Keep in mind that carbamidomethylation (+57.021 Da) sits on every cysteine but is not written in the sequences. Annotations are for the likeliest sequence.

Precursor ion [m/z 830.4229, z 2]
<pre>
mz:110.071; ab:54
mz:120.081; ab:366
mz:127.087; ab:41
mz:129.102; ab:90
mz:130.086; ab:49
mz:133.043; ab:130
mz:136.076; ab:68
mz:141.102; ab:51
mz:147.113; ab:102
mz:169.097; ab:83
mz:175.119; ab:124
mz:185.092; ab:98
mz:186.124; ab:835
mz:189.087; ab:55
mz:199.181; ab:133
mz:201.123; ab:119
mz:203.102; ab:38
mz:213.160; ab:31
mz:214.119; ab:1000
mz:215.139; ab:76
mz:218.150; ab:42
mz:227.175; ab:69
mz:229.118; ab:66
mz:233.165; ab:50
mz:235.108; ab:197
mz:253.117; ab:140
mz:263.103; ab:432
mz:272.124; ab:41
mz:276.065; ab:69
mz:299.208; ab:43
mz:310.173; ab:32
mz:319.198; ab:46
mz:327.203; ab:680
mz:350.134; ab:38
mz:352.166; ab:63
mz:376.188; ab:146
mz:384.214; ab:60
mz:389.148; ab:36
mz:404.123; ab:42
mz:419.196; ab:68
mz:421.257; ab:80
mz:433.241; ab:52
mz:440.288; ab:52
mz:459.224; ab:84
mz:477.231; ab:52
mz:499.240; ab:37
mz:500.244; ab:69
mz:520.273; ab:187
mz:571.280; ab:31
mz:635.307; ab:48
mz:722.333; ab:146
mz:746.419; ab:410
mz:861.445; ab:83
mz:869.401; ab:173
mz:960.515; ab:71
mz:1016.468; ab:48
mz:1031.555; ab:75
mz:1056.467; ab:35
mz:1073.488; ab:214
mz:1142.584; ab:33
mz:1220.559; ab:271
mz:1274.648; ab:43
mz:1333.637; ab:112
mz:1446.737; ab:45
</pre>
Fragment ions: 120.081 -> imm F; 129.102 -> y1-H2O; 130.086 -> y1-NH3; 147.113 -> y1; 186.124 -> a2; 199.181 -> internal II-CO; 201.123 -> y2-NH3; 213.160 -> internal VI; 214.119 -> b2; 218.150 -> y2; 227.175 -> internal II; 235.108 -> internal FS; 299.208 -> a3; 310.173 -> b3-NH3; 319.198 -> y3; 327.203 -> b3; 350.134 -> internal FSD; 352.166 -> internal FGF; 433.241 -> y4; 440.288 -> b4; 520.273 -> y5; 722.333 -> y7; 869.401 -> y8; 1016.468 -> y9; 1056.467 -> y10-NH3; 1073.488 -> y10; 1220.559 -> y11; 1333.637 -> y12; 1446.737 -> y13
Sequences that fit:
- NVIIFGFFSDSNTAK (prob. 99%)
Elemental formula: C77H114N18O23 | Theoretical neutral mass: 1658.8304 Da | Error: +0.5 ppm | Cleavages seen: 12 of 14 | Observed mass: 1658.831 Da | Stretches of unproven order: N1-V2, S9-D10

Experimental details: The study's record names Spodoptera frugiperda and Trichoplusia ni. Proteins were subjected to digestion with trypsin. The peak lists were processed by MaxQuant, which moves fragments of known charge to their 1+ m/z.